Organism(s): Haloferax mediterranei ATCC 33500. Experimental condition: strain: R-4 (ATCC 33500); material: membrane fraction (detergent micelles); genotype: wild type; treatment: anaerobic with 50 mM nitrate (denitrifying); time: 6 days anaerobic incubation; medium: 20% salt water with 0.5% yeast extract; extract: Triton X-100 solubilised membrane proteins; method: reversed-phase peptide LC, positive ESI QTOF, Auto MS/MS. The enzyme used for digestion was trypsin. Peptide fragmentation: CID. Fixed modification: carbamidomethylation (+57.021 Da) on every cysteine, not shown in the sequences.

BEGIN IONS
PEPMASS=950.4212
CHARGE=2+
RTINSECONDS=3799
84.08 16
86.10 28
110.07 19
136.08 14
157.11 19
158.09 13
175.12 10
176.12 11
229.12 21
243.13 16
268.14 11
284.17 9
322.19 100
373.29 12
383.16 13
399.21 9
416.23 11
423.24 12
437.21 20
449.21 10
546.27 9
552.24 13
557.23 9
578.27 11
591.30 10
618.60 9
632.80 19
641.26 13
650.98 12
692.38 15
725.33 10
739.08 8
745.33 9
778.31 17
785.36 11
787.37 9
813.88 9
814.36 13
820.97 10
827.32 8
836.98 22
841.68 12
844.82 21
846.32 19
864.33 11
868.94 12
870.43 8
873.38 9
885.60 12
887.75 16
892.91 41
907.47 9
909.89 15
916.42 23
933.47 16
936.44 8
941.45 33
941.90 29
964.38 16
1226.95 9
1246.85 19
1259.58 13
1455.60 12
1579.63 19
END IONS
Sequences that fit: {"DGTHTEHWDELAADFR": 0.99}
Mods: none
Molecular formula: C82H114N24O29
Calculated mass: 1898.8184 Da
Precursor mass error: +5.0 ppm
Intensity explained: 37%
Bonds covered: 10 of 15
Organism: Haloferax mediterranei
Order not fixed by the main ion series: G2-T3, T5-E6, D9-E10, L11-A13
Assigned peaks: 175.12 (y1); 322.19 (y2); 437.21 (y3); 692.38 (y6); 936.44 (y8); 1259.58 (y10); 745.33 (y12 2+); 813.88 (y13 2+); 892.91 (y15 2+); 641.26 (b6); 778.31 (b7); 964.38 (b8); 157.11 (y1-H2O); 941.90 (parent-NH3 2+); 86.10 (immonium L/I); 110.07 (immonium H)